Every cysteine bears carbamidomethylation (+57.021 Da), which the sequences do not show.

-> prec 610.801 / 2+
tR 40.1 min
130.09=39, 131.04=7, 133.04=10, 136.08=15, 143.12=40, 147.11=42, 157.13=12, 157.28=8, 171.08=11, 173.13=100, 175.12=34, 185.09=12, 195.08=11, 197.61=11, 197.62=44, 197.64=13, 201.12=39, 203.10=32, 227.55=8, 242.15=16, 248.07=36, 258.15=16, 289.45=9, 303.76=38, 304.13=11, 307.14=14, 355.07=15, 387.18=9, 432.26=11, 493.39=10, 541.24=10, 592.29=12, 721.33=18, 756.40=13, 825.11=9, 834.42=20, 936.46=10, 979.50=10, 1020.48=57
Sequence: SLGELECSVAR
Probability correct: 99%
Modified residues: only the fixed ones
Calculated mass: 1219.5867 Da
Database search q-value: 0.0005
Precursor neutral mass: 1219.587 Da
Peaks accounted for: imm C(cam) at 133.04, a2 at 173.13, y1 at 175.12, b2 at 201.12, b3 at 258.15, b4 at 387.18, y4 at 432.26, y5 at 592.29, y6 at 721.33, y7 at 834.42, y9 at 1020.48

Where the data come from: Sample: Equus caballus. Label-free proteomics of horse cheek tooth dental pulp to characterise protein changes with ageing and dental disease. Teeth came from mature adult, old healthy and diseased (apical infection) horses, with old healthy teeth as age-matched controls for disease. The sample: material: dental pulp of cheek tooth; extract: guanidine hydrochloride extract. The proteins underwent trypsin digestion. These spectra were measured on Q Exactive HF.